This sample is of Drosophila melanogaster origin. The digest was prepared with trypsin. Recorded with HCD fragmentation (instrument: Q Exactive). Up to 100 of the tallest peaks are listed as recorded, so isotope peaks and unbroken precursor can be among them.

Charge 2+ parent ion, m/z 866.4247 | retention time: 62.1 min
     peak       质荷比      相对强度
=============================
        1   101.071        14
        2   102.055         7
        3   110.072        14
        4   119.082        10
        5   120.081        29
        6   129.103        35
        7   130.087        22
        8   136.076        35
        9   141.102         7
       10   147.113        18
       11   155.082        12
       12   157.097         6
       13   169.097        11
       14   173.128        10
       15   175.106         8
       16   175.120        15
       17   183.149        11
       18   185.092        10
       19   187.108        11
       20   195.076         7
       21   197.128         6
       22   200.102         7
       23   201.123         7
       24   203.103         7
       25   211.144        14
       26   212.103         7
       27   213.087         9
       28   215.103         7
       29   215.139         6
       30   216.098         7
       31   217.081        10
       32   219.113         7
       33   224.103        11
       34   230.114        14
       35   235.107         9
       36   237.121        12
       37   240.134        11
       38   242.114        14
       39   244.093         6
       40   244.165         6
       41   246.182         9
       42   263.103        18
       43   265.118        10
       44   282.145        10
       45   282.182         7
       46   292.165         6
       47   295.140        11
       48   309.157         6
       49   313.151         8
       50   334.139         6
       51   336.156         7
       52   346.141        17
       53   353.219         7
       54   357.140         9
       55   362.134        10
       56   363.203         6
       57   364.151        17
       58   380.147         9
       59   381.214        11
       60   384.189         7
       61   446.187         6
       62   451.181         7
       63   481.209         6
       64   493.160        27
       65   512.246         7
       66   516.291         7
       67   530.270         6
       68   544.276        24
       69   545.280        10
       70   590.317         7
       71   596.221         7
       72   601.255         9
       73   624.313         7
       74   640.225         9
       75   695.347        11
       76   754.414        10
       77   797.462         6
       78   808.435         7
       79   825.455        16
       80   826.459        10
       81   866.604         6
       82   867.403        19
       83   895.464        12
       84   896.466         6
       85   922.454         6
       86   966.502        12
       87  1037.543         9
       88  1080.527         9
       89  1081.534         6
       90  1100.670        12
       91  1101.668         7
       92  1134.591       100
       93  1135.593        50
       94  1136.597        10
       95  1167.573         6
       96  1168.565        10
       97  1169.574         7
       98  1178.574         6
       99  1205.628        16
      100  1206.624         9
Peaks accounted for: 101.071 = imm(Q); 120.081 = imm(F); 136.076 = imm(Y); 175.120 = y1; 212.103 = internal AAS-H2O; 230.114 = internal AAS; 235.107 = a2; 240.134 = internal APA; 263.103 = b2; 336.156 = a3; 346.141 = b3-H2O; 362.134 = internal DTY-H2O; 364.151 = b3; 380.147 = internal DTY; 451.181 = internal DTYA; 624.313 = y5; 695.347 = y6; 808.435 = y7; 895.464 = y8; 896.466 = y8 M+1; 966.502 = y9; 1037.543 = y10; 1134.591 = y11; 1135.593 = y11 M+1; 1136.597 = y11 M+2; 1205.628 = y12; 1206.624 = y12 M+1
Top hit: FDTYAPAASIASQSFR (very strong, 99%)
Formula: C78H114N20O25
Mass error: +4.9 ppm
Share of listed intensity explained: 40%
Source protein: E3 ubiquitin-protein ligase listerin (Ltn1, Q9VW09)
Location: 162-177
Precursor neutral mass: 1730.835 Da